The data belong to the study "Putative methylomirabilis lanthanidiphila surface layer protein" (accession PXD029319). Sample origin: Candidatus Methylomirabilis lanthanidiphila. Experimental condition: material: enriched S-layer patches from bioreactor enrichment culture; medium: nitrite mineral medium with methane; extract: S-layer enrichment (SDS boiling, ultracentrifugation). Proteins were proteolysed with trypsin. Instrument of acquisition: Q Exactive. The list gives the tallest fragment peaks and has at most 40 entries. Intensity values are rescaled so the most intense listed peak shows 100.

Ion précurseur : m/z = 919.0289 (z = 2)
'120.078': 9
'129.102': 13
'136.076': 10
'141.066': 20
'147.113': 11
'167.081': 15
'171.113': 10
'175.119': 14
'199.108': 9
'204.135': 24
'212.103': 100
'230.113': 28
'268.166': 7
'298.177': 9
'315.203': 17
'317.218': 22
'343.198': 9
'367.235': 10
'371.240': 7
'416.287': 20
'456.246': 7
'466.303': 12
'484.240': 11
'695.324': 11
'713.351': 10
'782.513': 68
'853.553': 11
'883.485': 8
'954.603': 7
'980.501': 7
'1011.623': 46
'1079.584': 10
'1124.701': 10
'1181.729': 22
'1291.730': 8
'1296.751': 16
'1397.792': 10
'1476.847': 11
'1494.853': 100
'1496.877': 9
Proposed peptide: GTALPTDGIGTAPGLVVIGK
How sure: 0.99
Competing matches: none close
PTMs: none
Elemental formula: C82H141N21O26
Calculated mass: 1836.0357 Da
Precursor error: +4.1 ppm
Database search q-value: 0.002
Protein: IPTL-CTERM protein sorting domain-containing protein (MELA_00855, A0A564ZIL9)
Protein positions: 186-205
Organism: Candidatus Methylomirabilis
Observed mass: 1836.043 Da
Cleavage: one end was not made by the enzyme
Residues the ladder does not order: G1-A3, P13-V16
Matched peaks:
y16 1494.853
b3-H2O 212.103
y8 782.513
y11 1011.623
b3 230.113
y2 204.135
y3 317.218
y13 1181.729
b2-H2O 141.066
y4 416.287
a4 315.203
y14 1296.751
y1-H2O 129.102
internal-PGLVV 466.303
y9 853.553
internal-PTDGI 484.240
y1 147.113
y16-H2O 1476.847
internal-PGLV 367.235
b8 713.351
internal-GI 171.113
y12 1124.701
y15 1397.792
b4 343.198
internal-PT 199.108
y10 954.603
internal-PGL 268.166